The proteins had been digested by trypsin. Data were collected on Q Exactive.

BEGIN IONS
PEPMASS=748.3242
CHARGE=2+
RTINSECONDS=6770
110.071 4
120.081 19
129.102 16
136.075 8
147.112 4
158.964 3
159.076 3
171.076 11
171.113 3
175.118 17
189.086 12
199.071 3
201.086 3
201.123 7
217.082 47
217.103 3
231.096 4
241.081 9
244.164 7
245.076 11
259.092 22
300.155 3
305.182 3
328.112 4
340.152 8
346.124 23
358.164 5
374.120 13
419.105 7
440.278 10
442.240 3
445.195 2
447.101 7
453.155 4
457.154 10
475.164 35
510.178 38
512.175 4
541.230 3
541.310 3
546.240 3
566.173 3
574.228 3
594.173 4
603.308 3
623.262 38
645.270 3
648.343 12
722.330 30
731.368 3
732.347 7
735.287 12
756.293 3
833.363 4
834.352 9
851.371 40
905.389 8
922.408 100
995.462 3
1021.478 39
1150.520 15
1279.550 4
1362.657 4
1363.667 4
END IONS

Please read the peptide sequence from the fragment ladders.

The precursor sits at m/z 748.3242 with charge 2+, so the neutral mass is 1494.634 Da.

y ions: C-terminus first, starting mass water plus a proton (19.018):
y1 175.118: +156.100 = R
y3 453.155: +278.037 = possibly C(+45.99) + E (order not shown)
y4 510.178: +57.023 = G
y5 623.262: +113.084 = L/I
y6 722.330: +99.068 = V
y7 851.371: +129.041 = E
y8 922.408: +71.037 = A
y9 1021.478: +99.070 = V
y10 1150.520: +129.042 = E
y11 1279.550: +129.030 = E
MH+ minus the last y ion: 216.09 = possibly D + T, or E + S (order not shown)

From a start of one proton (1.007), the b ions read from the N-terminal end:
b2 217.082: +216.075 = possibly D + T, or E + S (order not shown)
b3 346.124: +129.042 = E
b4 475.164: +129.040 = E
b5 574.228: +99.064 = V
b6 645.270: +71.042 = A

From these steps alone: [216.075 Da]EEVAEVLG[278.037 Da]R. L = Leu or Ile.

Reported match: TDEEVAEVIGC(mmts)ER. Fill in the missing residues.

216.075: TD, 216.075 by calculation
278.037: C(mmts)E, 278.039 by calculation
Peptide mass: 1494.633 Da (calculated).

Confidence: very strong, 99%
Fragment assignments: y8 = 922.408; b2 = 217.082; y7 = 851.371; y9 = 1021.478; y5 = 623.262; y4 = 510.178; b4 = 475.164; y6 = 722.330; b3 = 346.124; internal EE = 259.092; y1 = 175.118; y10 = 1150.520; internal DEE = 374.120; a2 = 189.086; internal DE = 245.076; b4-18 = 457.154; internal EE-18 = 241.081; y7-17 = 834.352; y8-17 = 905.389; y3 = 453.155; b3-18 = 328.112; y7-18 = 833.363; y11 = 1279.550; internal EE-28 = 231.096; internal EVA = 300.155; internal AE = 201.086; b6 = 645.270; internal VA = 171.113; a5 = 546.240; b5 = 574.228; b2-18 = 199.071; b7-18 = 756.293